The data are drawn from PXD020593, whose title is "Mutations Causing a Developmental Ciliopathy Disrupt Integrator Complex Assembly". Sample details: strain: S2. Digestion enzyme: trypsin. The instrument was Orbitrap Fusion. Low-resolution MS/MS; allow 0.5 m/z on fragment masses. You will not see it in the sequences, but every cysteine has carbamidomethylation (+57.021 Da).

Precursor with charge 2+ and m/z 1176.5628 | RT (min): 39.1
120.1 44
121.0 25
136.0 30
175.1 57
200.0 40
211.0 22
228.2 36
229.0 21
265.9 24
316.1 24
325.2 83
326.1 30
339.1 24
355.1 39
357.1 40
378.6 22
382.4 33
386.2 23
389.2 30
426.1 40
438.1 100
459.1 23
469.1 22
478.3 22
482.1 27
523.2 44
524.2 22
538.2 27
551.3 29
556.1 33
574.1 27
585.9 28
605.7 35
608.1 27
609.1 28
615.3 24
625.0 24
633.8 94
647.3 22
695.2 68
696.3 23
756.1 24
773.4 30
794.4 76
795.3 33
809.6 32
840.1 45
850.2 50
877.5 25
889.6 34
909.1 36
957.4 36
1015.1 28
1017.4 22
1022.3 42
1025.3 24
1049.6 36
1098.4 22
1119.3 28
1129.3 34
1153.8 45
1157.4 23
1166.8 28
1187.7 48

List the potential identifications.
LPLNIECFLDDIDVSSSMQR, firm, 99%

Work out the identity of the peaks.
y1 = 175.1 | y5 = 608.1 | y6 = 695.2 | y7 = 794.4 | y8 = 909.1 | y9 = 1022.3 | y17^2 = 1015.1 | b2 = 211.0 | b4 = 438.1 | b5 = 551.3 | b7 = 840.1 | y10-H2O = 1119.3 | imm(F) = 120.1 | y6 isotope = 696.3 | y7 isotope = 795.3

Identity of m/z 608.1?
Assignment for m/z 608.1: y5, i.e. the last 5 residues (SSMQR), charge 1+.

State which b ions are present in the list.
b2, b4, b5 and b7.